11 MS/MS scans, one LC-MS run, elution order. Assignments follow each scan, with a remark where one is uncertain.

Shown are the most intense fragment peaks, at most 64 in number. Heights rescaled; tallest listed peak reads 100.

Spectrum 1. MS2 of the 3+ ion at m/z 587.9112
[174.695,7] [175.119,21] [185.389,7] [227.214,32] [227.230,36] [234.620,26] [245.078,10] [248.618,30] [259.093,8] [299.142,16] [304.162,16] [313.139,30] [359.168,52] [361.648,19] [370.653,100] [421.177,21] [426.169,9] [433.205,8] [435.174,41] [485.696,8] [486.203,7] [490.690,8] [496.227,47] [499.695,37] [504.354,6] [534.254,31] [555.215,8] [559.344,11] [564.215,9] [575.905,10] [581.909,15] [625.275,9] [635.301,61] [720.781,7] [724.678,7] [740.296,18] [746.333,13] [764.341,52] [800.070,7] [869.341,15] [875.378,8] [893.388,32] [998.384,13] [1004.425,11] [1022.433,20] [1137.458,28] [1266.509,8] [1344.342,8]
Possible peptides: {"RSDHEDEEETTEER": 0.99}
Modified residues: none
Chemical formula: C67H104N22O34
Monoisotopic mass: 1760.7085 Da
Measured neutral mass: 1760.712 Da
What each peak is:
* 175.12 = y1
* 245.08 = internal ED
* 248.62 = b4^2
* 259.09 = internal EE
* 304.16 = y2
* 313.14 = b5^2
* 359.17 = b3
* 361.65 = b6-H2O^2
* 370.65 = b6^2
* 426.17 = b7-H2O^2
* 433.21 = y3
* 435.17 = b7^2
* 490.69 = b8-H2O^2
* 496.23 = b4
* 499.70 = b8^2
* 534.25 = y4
* 555.22 = b9-H2O^2
* 564.22 = b9^2
* 581.91 = p-H2O^3
* 625.28 = b5
* 635.30 = y5
* 720.78 = b12-H2O^2
* 740.30 = b6
* 746.33 = y6-H2O
* 764.34 = y6
* 869.34 = b7
* 875.38 = y7-H2O
* 893.39 = y7
* 998.38 = b8
* 1004.43 = y8-H2O
* 1022.43 = y8
* 1137.46 = y9
* 1266.51 = y10

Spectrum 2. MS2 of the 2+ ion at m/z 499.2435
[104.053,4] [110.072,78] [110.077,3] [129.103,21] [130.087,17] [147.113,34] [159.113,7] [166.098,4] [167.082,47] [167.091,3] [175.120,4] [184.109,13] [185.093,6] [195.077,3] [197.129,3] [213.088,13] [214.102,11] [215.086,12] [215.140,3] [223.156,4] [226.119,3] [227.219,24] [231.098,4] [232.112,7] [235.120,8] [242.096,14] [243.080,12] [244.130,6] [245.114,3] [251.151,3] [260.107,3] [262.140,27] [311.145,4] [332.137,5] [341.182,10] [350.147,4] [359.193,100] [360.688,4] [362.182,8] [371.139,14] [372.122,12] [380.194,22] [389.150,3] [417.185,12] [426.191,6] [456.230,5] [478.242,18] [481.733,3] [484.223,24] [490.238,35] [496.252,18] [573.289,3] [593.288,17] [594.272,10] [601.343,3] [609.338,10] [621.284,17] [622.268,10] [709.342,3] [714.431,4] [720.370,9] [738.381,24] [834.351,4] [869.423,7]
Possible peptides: {"QMELHPDK": 0.99}
Modified residues: none
Chemical formula: C42H68N12O14S
Monoisotopic mass: 996.4699 Da
Measured neutral mass: 996.472 Da
What each peak is:
* 104.05 = imm. M
* 110.07 = imm. H
* 129.10 = y1-H2O
* 130.09 = y1-NH3
* 147.11 = y1
* 185.09 = internal PD-CO
* 213.09 = internal PD
* 223.16 = internal LH-CO
* 232.11 = a2
* 235.12 = internal HP
* 242.10 = b2-H2O
* 243.08 = b2-NH3
* 244.13 = y2-H2O
* 245.11 = y2-NH3
* 251.15 = internal LH
* 260.11 = b2
* 262.14 = y2
* 311.15 = b5-H2O^2
* 341.18 = y3-H2O
* 350.15 = internal HPD
* 359.19 = y3
* 360.69 = y6-H2O^2
* 362.18 = internal ELH-H2O
* 371.14 = b3-H2O
* 372.12 = b3-NH3
* 380.19 = internal ELH
* 389.15 = b3
* 417.19 = b7-H2O^2
* 426.19 = b7^2
* 478.24 = y4-H2O
* 484.22 = b4-H2O
* 490.24 = p-H2O^2
* 496.25 = y4
* 609.34 = y5
* 621.28 = b5-H2O
* 622.27 = b5-NH3
* 720.37 = y6-H2O
* 738.38 = y6
* 834.35 = b7-NH3
* 869.42 = y7

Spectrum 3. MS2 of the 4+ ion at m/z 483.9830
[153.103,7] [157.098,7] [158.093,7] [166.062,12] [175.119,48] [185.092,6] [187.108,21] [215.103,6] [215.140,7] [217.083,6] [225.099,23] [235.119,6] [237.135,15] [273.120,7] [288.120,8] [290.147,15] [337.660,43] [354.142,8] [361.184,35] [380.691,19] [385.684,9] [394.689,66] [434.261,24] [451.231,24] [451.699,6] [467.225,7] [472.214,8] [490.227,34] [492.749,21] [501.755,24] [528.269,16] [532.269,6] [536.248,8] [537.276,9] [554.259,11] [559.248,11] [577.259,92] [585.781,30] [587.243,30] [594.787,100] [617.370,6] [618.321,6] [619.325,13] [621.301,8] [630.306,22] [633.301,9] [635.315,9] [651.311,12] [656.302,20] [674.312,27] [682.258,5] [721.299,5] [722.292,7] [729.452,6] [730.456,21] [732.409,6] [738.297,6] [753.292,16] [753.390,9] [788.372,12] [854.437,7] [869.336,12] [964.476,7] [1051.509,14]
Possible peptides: {"HSEISPHLTADAPSEADR": 0.99}
Modified residues: none
Chemical formula: C80H125N25O31
Monoisotopic mass: 1931.8973 Da
Measured neutral mass: 1931.903 Da
What each peak is:
* 157.10 = internal SP-CO
* 158.09 = y1-NH3
* 175.12 = y1
* 185.09 = internal SP
* 215.14 = internal LT
* 217.08 = internal SE
* 225.10 = b2
* 235.12 = internal PH
* 273.12 = y2-NH3
* 288.12 = internal TAD
* 290.15 = y2
* 337.66 = y6^2
* 354.14 = b3
* 361.18 = y3
* 385.68 = b7-H2O^2
* 394.69 = b7^2
* 451.23 = b8^2
* 467.23 = b4
* 472.21 = y4-H2O
* 490.23 = y4
* 492.75 = b9-H2O^2
* 501.76 = b9^2
* 528.27 = b10-H2O^2
* 536.25 = b5-H2O
* 537.28 = b10^2
* 554.26 = b5
* 559.25 = y5-H2O
* 577.26 = y5
* 585.78 = b11-H2O^2
* 594.79 = b11^2
* 621.30 = b12-H2O^2
* 630.31 = b12^2
* 633.30 = b6-H2O
* 635.32 = internal PHLTAD
* 651.31 = b6
* 656.30 = y6-H2O
* 674.31 = y6
* 788.37 = b7

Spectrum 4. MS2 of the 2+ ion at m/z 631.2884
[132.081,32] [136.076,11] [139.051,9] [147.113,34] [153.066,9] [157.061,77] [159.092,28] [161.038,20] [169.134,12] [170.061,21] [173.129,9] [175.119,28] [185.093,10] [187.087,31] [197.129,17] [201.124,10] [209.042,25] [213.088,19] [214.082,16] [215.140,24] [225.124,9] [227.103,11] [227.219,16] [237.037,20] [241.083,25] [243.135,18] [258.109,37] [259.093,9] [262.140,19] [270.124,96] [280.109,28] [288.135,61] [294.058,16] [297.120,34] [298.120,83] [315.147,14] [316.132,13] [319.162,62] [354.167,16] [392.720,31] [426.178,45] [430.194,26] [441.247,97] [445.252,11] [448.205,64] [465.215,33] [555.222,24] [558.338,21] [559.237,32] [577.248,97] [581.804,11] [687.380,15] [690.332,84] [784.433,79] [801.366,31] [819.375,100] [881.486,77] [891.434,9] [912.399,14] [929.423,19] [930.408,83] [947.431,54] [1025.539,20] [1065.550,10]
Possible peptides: {"SC[+45.9877]GSPPEIVNGR": 0.90}
Measured neutral mass: 1260.562 Da
What each peak is:
* 175.12 = y1
* 209.04 = a2
* 237.04 = b2
* 294.06 = b3
* 392.72 = y7^2
* 441.25 = y8^2
* 445.25 = y4
* 558.34 = y5
* 687.38 = y6
* 784.43 = y7
* 881.49 = y8
* 1025.54 = y10
Likely co-fragmented peptide: EWQEIEEGDK (2+), giving y1 147.11, y2 262.14, b2 316.13, y3 319.16, y4 448.21, y5 577.25, y6 690.33, y7 819.38, y8 947.43

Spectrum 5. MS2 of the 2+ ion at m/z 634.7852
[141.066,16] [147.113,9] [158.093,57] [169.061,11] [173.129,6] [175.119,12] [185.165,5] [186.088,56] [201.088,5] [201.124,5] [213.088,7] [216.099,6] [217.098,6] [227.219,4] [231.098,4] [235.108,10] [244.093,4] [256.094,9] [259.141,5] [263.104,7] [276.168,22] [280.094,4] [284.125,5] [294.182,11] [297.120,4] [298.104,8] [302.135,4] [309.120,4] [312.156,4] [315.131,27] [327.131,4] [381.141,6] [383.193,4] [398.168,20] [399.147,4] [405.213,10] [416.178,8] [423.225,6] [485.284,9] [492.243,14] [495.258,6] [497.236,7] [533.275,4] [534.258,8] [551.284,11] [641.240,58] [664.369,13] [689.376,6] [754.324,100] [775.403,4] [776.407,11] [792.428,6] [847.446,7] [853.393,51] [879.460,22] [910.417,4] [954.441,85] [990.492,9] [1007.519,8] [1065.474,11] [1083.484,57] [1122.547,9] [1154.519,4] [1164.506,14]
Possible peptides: {"NAETVLC[+45.9877]SETR": 0.90}
Measured neutral mass: 1267.556 Da
What each peak is:
* 158.09 = a2
* 169.06 = b2-NH3
* 173.13 = internal TV-CO
* 175.12 = y1
* 186.09 = b2
* 201.09 = internal AE
* 201.12 = internal TV
* 213.09 = internal ET-H2O
* 231.10 = internal ET
* 259.14 = y2-NH3
* 276.17 = y2
* 284.13 = internal AET-H2O
* 297.12 = b3-H2O
* 298.10 = b3-NH3
* 302.14 = internal AET
* 315.13 = b3
* 398.17 = b4-H2O
* 405.21 = y3
* 416.18 = b4
* 492.24 = y4
* 497.24 = b5-H2O
* 641.24 = y5
* 754.32 = y6
* 853.39 = y7
* 954.44 = y8
* 1065.47 = y9-H2O
* 1083.48 = y9
* 1154.52 = y10

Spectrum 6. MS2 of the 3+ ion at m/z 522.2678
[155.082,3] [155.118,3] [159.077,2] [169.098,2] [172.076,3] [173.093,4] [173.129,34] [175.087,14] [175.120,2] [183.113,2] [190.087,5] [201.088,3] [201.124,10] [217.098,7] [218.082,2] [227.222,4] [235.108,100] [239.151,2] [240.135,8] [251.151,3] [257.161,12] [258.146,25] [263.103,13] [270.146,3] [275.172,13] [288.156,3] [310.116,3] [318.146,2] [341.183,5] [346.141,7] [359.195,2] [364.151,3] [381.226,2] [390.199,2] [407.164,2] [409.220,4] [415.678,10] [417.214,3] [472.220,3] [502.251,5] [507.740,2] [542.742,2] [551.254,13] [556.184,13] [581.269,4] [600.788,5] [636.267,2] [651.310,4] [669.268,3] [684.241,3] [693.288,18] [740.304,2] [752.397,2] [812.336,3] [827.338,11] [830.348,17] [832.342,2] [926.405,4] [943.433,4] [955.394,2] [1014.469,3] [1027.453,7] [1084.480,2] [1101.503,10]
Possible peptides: {"EAAEELGIHIPEEK": 0.60, "something unlisted": 0.40}
Measured neutral mass: 1563.782 Da
What each peak is:
* 173.09 = a2
* 201.09 = b2
* 258.15 = y2-H2O
* 502.25 = y4
* 752.40 = y6
Likely co-fragmented peptide: DFTVSALHGDMDQK (3+), giving b2 263.10, y2 275.17, b3 364.15, y3 390.20, y5 636.27, y6 693.29, y7 830.35, y8 943.43, y9 1014.47, y10 1101.50

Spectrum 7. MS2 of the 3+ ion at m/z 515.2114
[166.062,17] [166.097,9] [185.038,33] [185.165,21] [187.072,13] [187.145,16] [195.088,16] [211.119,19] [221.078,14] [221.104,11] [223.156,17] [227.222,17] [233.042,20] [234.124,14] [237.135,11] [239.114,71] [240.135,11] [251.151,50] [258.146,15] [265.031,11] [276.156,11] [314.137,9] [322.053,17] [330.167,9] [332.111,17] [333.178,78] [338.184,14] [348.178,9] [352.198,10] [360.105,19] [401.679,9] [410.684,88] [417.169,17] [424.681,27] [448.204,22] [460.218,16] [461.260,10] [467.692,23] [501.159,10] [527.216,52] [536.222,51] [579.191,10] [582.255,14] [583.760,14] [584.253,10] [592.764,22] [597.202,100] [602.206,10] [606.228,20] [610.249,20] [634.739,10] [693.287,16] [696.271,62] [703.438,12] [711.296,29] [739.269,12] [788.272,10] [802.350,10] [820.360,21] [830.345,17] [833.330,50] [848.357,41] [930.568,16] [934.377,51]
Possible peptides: {"[-17.0265]-QC[+45.9877]VLHTHVC[+45.9877]DGEK": 0.90}
Measured neutral mass: 1542.612 Da
What each peak is:
* 187.07 = internal GE
* 211.12 = internal HT-CO
* 221.10 = internal HT-H2O
* 223.16 = internal LH-CO
* 233.04 = a2
* 237.14 = internal HV
* 239.11 = internal HT
* 251.15 = internal LH
* 258.15 = y2-H2O
* 265.03 = internal C[+45.9877]D
* 276.16 = y2
* 322.05 = internal C[+45.9877]DG
* 332.11 = a3
* 333.18 = y3
* 338.18 = internal THV
* 352.20 = internal LHT
* 360.11 = b3
* 417.17 = y7^2
* 424.68 = b7^2
* 448.20 = y4
* 467.69 = y8^2
* 501.16 = internal HVC[+45.9877]D
* 527.22 = y9-H2O^2
* 536.22 = y9^2
* 579.19 = y5-H2O
* 582.26 = a5
* 583.76 = y10-H2O^2
* 584.25 = y10-NH3^2
* 592.76 = y10^2
* 597.20 = y5
* 606.23 = b10^2
* 610.25 = b5
* 634.74 = b11^2
* 693.29 = b6-H2O
* 696.27 = y6
* 711.30 = b6
* 820.36 = a7
* 830.35 = b7-H2O
* 833.33 = y7
* 848.36 = b7
* 934.38 = y8

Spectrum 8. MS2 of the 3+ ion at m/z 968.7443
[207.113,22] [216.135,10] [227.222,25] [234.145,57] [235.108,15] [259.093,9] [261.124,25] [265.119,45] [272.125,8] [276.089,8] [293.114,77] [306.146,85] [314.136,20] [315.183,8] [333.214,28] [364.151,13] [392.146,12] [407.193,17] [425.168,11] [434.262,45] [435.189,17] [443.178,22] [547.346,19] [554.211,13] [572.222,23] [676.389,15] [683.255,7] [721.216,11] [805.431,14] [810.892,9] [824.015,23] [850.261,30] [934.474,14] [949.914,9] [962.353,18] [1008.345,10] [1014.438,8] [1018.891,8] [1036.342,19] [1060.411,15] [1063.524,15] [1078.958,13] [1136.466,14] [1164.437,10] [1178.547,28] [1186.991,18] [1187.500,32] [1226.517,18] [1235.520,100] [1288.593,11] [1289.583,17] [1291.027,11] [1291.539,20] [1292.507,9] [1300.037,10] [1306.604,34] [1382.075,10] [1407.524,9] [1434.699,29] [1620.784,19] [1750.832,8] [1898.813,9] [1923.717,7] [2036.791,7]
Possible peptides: {"AAYEPTDEEC[+45.9877]EWKQDEEEELTVSK": 0.90}
Measured neutral mass: 2903.211 Da
What each peak is:
* 207.11 = internal AY-CO
* 216.14 = y2-H2O
* 234.15 = y2
* 235.11 = internal AY
* 259.09 = internal EE
* 265.12 = internal YE-CO
* 293.11 = internal YE
* 306.15 = b3
* 314.14 = internal PTD
* 315.18 = internal WK
* 333.21 = y3
* 364.15 = internal AYE
* 407.19 = a4
* 434.26 = y4
* 435.19 = b4
* 443.18 = internal EPTD
* 547.35 = y5
* 572.22 = internal PTDEE
* 676.39 = y6
* 721.22 = internal PTDEEC[+45.9877]
* 805.43 = y7
* 810.89 = y13^2
* 934.47 = y8
* 949.91 = y15^2
* 1014.44 = y16^2
* 1063.52 = y9
* 1078.96 = y17^2
* 1136.47 = y18^2
* 1178.55 = y10
* 1186.99 = y19^2
* 1187.50 = y19^2 iso1
* 1226.52 = y20-H2O^2
* 1235.52 = y20^2
* 1288.59 = y11-H2O
* 1289.58 = y11-NH3
* 1291.03 = y21-H2O^2
* 1291.54 = y21-NH3^2
* 1300.04 = y21^2
* 1306.60 = y11
* 1434.70 = y12
* 1620.78 = y13
* 1898.81 = y15

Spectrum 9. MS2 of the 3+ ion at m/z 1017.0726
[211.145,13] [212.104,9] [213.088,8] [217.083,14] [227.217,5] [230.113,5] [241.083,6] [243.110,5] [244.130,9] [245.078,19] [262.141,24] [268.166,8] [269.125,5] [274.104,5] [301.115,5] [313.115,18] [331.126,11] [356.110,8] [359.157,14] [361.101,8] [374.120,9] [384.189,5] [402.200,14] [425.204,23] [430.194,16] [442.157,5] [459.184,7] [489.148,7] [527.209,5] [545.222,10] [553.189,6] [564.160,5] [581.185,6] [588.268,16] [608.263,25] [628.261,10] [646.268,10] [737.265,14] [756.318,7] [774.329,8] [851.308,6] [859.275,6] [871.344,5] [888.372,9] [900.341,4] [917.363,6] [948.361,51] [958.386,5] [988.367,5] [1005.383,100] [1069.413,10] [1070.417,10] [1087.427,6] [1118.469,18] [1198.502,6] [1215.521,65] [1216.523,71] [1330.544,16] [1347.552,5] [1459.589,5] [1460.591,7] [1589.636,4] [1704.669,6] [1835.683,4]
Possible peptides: {"ADSGVDTQNSEGNADEEDPLGPNC[+45.9877]YYDK": 0.90}
Measured neutral mass: 3048.196 Da
What each peak is:
* 211.15 = internal PL
* 212.10 = internal PN
* 213.09 = internal DP
* 217.08 = internal DT
* 230.11 = internal TQ
* 243.11 = internal QN
* 244.13 = y2-H2O
* 245.08 = internal DE
* 262.14 = y2
* 268.17 = internal PLG
* 269.13 = internal GPN
* 274.10 = b3
* 301.12 = internal EGN
* 313.12 = b4-H2O
* 331.13 = b4
* 356.11 = internal DEE-H2O
* 359.16 = internal DSGV
* 361.10 = internal PNC[+45.9877]
* 374.12 = internal DEE
* 402.20 = a5
* 425.20 = y3
* 430.19 = b5
* 459.18 = internal DTQN
* 489.15 = internal DEED
* 527.21 = b6-H2O
* 545.22 = b6
* 588.27 = y4
* 608.26 = y10^2
* 628.26 = b7-H2O
* 646.27 = b7
* 737.27 = y5
* 756.32 = b8-H2O
* 774.33 = b8
* 851.31 = y6
* 871.34 = b9-NH3
* 888.37 = b9
* 948.36 = y7
* 958.39 = b10-NH3
* 1005.38 = y8
* 1087.43 = b11-NH3
* 1118.47 = y9
* 1198.50 = y10-NH3
* 1215.52 = y10
* 1216.52 = y10 iso1
* 1330.54 = y11
* 1459.59 = y12
* 1460.59 = y12 iso1

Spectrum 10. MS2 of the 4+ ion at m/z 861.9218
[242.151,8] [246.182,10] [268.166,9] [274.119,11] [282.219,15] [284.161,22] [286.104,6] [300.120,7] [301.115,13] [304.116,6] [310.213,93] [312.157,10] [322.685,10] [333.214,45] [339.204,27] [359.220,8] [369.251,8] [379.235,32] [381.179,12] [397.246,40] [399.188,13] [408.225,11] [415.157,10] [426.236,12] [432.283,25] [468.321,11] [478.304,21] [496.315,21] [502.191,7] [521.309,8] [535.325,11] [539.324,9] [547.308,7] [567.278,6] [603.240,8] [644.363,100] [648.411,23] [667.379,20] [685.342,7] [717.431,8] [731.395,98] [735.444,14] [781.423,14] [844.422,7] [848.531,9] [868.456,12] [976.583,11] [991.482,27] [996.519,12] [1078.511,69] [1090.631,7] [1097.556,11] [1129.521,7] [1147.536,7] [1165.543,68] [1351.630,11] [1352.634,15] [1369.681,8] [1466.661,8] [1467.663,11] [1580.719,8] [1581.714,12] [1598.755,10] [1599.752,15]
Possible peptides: {"SVPLVPQLSLQNSQTSNANDWSSEMSPDVSVK": 0.90}
Modified residues: none
Chemical formula: C146H234N40O54S
Monoisotopic mass: 3443.6515 Da
Measured neutral mass: 3443.658 Da
What each peak is:
* 242.15 = internal QL
* 246.18 = y2
* 274.12 = internal WS
* 284.16 = b3
* 286.10 = internal SSE-H2O
* 300.12 = internal SPD
* 301.12 = internal AND
* 304.12 = internal SSE
* 310.21 = internal VPL
* 312.16 = internal PDV
* 322.69 = y6^2
* 333.21 = y3
* 339.20 = internal PQL
* 369.25 = a4
* 379.24 = b4-H2O
* 397.25 = b4
* 399.19 = internal SPDV
* 415.16 = internal NAND
* 426.24 = internal PQLS
* 432.28 = y4
* 468.32 = a5
* 478.30 = b5-H2O
* 496.32 = b5
* 535.33 = internal PLVPQ
* 539.32 = internal PQLSL
* 547.31 = y5
* 644.36 = y6
* 648.41 = internal PLVPQL
* 667.38 = internal PQLSLQ
* 731.40 = y7
* 844.42 = y8-H2O
* 991.48 = y9
* 1078.51 = y10
* 1147.54 = y11-H2O
* 1165.54 = y11
* 1351.63 = y12
* 1352.63 = y12 iso1
* 1466.66 = y13
* 1467.66 = y13 iso1

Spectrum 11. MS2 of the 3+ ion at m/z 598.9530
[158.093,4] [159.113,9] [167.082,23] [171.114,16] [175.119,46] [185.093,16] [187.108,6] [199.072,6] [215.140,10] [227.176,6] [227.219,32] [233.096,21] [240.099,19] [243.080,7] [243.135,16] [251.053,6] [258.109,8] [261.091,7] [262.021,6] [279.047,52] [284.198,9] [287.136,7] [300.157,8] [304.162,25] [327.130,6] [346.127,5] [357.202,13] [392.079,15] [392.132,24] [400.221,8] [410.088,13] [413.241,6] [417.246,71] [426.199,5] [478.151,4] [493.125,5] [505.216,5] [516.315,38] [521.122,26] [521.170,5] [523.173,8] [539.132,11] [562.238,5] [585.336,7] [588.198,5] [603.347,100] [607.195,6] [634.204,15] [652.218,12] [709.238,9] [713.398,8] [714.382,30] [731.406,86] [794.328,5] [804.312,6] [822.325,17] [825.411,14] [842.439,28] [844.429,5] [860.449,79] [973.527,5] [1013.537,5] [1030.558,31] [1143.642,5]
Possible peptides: {"EMC[+45.9877]ELLGIEQSVLER": 0.90}
Measured neutral mass: 1793.837 Da
What each peak is:
* 158.09 = y1-NH3
* 159.11 = internal SV-CO
* 171.11 = internal LG
* 175.12 = y1
* 187.11 = internal SV
* 215.14 = internal EL-CO
* 227.18 = internal LL
* 233.10 = a2
* 240.10 = internal EQ-H2O
* 243.08 = b2-H2O
* 243.14 = internal EL
* 251.05 = internal C[+45.9877]E-CO
* 258.11 = internal EQ
* 261.09 = b2
* 279.05 = internal C[+45.9877]E
* 284.20 = internal LLG
* 287.14 = y2-NH3
* 300.16 = internal GIE
* 304.16 = y2
* 357.20 = y6-H2O^2
* 392.08 = b3-H2O
* 392.13 = internal C[+45.9877]EL
* 400.22 = y3-NH3
* 410.09 = b3
* 413.24 = internal ELLG
* 417.25 = y3
* 505.22 = internal C[+45.9877]ELL
* 516.32 = y4
* 521.12 = b4-H2O
* 523.17 = internal MC[+45.9877]EL
* 539.13 = b4
* 585.34 = y5-H2O
* 603.35 = y5
* 634.20 = b5-H2O
* 652.22 = b5
* 713.40 = y6-H2O
* 714.38 = y6-NH3
* 731.41 = y6
* 794.33 = a7
* 804.31 = b7-H2O
* 822.33 = b7
* 842.44 = y7-H2O
* 860.45 = y7
* 973.53 = y8
* 1013.54 = y9-NH3
* 1030.56 = y9
* 1143.64 = y10

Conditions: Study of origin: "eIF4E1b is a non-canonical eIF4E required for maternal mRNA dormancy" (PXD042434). The material is from Danio rerio. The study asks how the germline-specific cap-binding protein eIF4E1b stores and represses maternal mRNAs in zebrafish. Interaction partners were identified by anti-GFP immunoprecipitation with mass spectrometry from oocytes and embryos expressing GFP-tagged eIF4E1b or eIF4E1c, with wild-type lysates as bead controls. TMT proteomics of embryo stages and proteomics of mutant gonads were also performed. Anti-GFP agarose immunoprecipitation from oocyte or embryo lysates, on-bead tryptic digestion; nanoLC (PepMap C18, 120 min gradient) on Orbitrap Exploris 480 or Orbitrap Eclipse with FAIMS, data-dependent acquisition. Digestion was done with trypsin. Dissociation method: HCD.